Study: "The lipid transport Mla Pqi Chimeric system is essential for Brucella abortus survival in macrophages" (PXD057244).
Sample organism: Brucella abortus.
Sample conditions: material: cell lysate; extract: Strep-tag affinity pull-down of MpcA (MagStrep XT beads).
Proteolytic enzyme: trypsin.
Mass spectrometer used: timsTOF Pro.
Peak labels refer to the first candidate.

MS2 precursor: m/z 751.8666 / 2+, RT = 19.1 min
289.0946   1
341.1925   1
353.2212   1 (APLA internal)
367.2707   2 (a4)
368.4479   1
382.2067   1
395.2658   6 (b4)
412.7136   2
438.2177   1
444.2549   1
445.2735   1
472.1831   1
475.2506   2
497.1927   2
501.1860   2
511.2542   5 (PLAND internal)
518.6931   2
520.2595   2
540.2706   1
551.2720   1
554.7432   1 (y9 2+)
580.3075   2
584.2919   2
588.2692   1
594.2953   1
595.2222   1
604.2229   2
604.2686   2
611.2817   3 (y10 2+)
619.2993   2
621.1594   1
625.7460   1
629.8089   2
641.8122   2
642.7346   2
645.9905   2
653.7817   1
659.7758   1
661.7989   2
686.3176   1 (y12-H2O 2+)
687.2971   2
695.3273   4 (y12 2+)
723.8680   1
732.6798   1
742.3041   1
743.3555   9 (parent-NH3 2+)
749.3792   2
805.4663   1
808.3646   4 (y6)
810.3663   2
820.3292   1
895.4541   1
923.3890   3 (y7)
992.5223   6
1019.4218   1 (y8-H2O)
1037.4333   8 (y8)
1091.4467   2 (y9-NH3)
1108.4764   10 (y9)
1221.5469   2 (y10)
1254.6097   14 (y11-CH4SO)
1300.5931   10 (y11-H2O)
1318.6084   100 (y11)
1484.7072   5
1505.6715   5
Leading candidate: LAPLANDTM[+15.9949]QEQR
Confidence: 0.99
Precursor error: -0.6 ppm | Explained intensity: 70% | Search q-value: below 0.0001 | Protein: Peptidoglycan-binding protein, hypothetical (BruAb1_0779, Q57DY7)